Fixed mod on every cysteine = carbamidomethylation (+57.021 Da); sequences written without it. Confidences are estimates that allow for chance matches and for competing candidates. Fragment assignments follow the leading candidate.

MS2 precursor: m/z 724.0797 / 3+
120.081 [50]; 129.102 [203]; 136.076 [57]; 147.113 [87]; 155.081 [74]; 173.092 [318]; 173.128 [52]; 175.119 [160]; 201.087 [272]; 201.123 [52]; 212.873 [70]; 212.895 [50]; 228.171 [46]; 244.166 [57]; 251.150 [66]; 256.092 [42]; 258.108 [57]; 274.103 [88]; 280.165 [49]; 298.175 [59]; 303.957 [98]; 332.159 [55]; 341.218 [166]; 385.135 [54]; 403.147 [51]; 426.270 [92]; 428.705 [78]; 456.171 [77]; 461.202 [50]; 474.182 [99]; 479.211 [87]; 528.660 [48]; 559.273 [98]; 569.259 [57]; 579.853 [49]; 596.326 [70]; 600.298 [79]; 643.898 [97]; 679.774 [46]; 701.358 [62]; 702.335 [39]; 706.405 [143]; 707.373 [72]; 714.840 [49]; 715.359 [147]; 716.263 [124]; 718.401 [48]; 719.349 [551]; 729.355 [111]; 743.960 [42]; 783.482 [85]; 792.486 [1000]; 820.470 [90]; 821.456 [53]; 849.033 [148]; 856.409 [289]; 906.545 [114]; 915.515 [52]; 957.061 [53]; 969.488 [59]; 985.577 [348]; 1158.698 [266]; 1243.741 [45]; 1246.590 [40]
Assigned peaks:
mz,ion
147.113,y1 +K
244.166,y2 +P
341.218,y3 +P
820.470,y7
1158.698,y10 +PLK
579.853,y10++
643.898,y11++ +K
743.960,y13++ +TV
792.486,y14++ +P
849.033,y15++ +I
906.545,y16++ +D
957.061,y17++ +T
985.577,y18++ +G
201.087,b2 +AE
258.108,b3 +G
474.182,b5 +TD
915.515,b17++
129.102,y1-H2O
783.482,y14-H2O++
456.171,b5-H2O
569.259,b6-H2O
173.092,a2
718.401,precursor-NH3+++
173.128,internal TV-CO
201.123,internal TV
228.171,internal VK
256.092,internal GTD-H2O
274.103,internal GTD
280.165,internal PTV-H2O
298.175,internal PTV
403.147,internal EGTD
426.270,internal PTVK
Peptide call: AEGTDIPTVKPLKPRPEPPK, 99%
Molecular formula: C98H164N26O29
Theoretical neutral mass: 2169.2158 Da
Precursor mass error: +0.7 ppm
Bonds covered: 12 of 19
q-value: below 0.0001

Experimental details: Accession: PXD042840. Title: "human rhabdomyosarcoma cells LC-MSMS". Sample species: Homo sapiens. Protease used: trypsin. Fragmentation: HCD; instrument: Q Exactive HF.